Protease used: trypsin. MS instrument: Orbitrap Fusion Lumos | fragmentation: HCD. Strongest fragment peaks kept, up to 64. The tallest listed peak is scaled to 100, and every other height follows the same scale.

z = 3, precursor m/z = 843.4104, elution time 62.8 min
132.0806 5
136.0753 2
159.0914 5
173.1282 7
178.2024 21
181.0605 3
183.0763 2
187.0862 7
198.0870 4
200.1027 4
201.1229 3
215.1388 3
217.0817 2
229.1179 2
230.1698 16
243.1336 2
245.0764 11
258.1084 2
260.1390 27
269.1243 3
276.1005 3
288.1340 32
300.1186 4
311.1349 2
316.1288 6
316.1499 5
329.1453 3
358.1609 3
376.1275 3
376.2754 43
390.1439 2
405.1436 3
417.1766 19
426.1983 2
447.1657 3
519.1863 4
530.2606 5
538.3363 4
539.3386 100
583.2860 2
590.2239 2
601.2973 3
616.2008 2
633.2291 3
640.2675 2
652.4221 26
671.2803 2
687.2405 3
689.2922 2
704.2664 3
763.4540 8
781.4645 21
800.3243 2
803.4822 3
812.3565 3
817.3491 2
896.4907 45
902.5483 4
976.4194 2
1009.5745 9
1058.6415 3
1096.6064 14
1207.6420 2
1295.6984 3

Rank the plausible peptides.
TWELANNM[+15.9949]QEAQSIDEIYK[+229.1629]
Confidence: high, 99%
Competing matches: nothing close

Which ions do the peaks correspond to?
376.2754 (y1 +K[+229.1629]); 539.3386 (y2 +Y); 652.4221 (y3 +I); 781.4645 (y4 +E); 896.4907 (y5 +D); 1009.5745 (y6 +I); 1096.6064 (y7 +S); 1295.6984 (y9 +AQ); 288.1340 (b2 +TW); 417.1766 (b3 +E); 530.2606 (b4 +L); 601.2973 (b5 +A); 976.4194 (b8 +NNM[+15.9949]); 763.4540 (y4-H2O); 1207.6420 (y8-NH3); 583.2860 (b5-H2O); 812.3565 (b7-NH3); 260.1390 (a2); 173.1282 (internal SI-CO); 200.1027 (internal AQ); 201.1229 (internal SI); 215.1388 (internal EL-CO); 217.0817 (internal DE-CO); 229.1179 (internal ID); 243.1336 (internal EL); 245.0764 (internal DE); 258.1084 (internal QE); 276.1005 (internal M[+15.9949]Q); 311.1349 (internal QEA-H2O); 316.1288 (internal WE); 316.1499 (internal SID); 329.1453 (internal QEA); 358.1609 (internal IDE); 376.1275 (internal NNM[+15.9949]); 390.1439 (internal NM[+15.9949]Q); 405.1436 (internal M[+15.9949]QE); 447.1657 (internal ANNM[+15.9949]); 519.1863 (internal NM[+15.9949]QE); 136.0753 (Y immonium); 159.0914 (W immonium); 230.1698 (intact tag)

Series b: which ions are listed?
b2, b3, b4, b5 and b8.

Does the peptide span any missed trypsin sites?
Count: 0.

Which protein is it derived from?
COP9 signalosome complex subunit 5 (Cops5, O35864), residues 12 to 30.

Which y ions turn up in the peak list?
y1, y2, y3, y4, y5, y6, y7 and y9.